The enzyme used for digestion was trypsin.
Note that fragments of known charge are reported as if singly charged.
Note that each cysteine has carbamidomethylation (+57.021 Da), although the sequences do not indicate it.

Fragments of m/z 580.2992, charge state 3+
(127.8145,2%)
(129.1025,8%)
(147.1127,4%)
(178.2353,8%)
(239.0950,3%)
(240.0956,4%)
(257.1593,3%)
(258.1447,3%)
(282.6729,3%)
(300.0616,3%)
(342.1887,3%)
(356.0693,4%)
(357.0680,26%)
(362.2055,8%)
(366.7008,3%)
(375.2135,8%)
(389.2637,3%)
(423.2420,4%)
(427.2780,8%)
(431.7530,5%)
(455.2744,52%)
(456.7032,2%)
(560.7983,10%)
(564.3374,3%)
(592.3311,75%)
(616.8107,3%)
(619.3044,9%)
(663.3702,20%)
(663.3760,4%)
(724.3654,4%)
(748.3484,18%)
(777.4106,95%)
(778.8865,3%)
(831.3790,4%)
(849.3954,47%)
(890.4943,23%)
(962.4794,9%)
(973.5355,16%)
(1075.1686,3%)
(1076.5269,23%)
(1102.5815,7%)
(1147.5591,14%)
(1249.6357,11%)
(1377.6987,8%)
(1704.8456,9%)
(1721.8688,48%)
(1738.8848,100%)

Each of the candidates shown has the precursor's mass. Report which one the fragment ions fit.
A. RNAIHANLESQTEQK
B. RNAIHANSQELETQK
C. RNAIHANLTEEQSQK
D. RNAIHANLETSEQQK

Best fit: C

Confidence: 99%
Labelled peaks: y1 (147.11), y3 (362.21), y5 (619.30), y6 (748.35), y7 (849.40), y8 (962.48), y9 (1076.53), y10 (1147.56), b3 (342.19), b4 (455.27), b5 (592.33), b6 (663.37), b7 (777.41), b8 (890.49), b10^2+ (560.80), b11 (1249.64), b12 (1377.70), y1-H2O (129.10), y2-H2O (257.16), y2-NH3 (258.14), y7-H2O (831.38), b9-H2O (973.54), b10-H2O (1102.58), b11-NH3^2+ (616.81), a4 (427.28), a5 (564.34), precursor (1738.88)